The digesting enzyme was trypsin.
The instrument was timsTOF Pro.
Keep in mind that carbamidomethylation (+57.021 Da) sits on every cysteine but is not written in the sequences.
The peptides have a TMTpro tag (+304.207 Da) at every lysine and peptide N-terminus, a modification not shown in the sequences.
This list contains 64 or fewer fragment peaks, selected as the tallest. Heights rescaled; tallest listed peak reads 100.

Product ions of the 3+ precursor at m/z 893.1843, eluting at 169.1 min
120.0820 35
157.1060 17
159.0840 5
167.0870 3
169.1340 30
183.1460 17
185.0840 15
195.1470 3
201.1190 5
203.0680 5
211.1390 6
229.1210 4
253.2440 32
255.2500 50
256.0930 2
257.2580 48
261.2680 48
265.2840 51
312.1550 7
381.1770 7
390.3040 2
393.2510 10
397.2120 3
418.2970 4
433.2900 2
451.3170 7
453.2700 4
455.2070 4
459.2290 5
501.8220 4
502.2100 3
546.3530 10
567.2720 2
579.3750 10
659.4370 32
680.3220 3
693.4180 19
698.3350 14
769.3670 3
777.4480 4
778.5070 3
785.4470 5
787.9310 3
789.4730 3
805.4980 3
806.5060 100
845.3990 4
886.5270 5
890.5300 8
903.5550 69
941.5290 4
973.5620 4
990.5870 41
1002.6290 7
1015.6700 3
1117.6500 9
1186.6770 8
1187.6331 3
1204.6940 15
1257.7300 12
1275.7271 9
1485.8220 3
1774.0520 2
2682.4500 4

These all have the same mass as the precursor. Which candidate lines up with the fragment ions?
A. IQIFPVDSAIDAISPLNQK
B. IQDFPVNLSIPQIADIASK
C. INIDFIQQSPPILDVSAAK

The answer is A. The b and y ions that match come to 13 for A, 3 for B and 2 for C.

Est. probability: 99%
Peak identities:
| m/z | ion |
|---|---|
| 120.0820 | immonium F |
| 312.1550 | int PVD |
| 390.3040 | a1 |
| 418.2970 | b1 |
| 451.3170 | y1 |
| 546.3530 | b2 |
| 579.3750 | y2 |
| 659.4370 | b3 |
| 693.4180 | y3 |
| 778.5070 | a4 |
| 789.4730 | b4-NH3 |
| 806.5060 | b4 |
| 886.5270 | b5-NH3 |
| 903.5550 | b5 |
| 973.5620 | y6-NH3 |
| 990.5870 | y6 |
| 1002.6290 | b6 |
| 1117.6500 | b7 |
| 1186.6770 | b8-H2O |
| 1204.6940 | b8 |
| 1275.7271 | b9 |
| 1485.8220 | b11-H2O |
Probably mixed in: DMIILPEM(ox)VGSMVGVYNGK [z=3] - b4 777.4480, y4 785.4470, b5 890.5300, y6 941.5290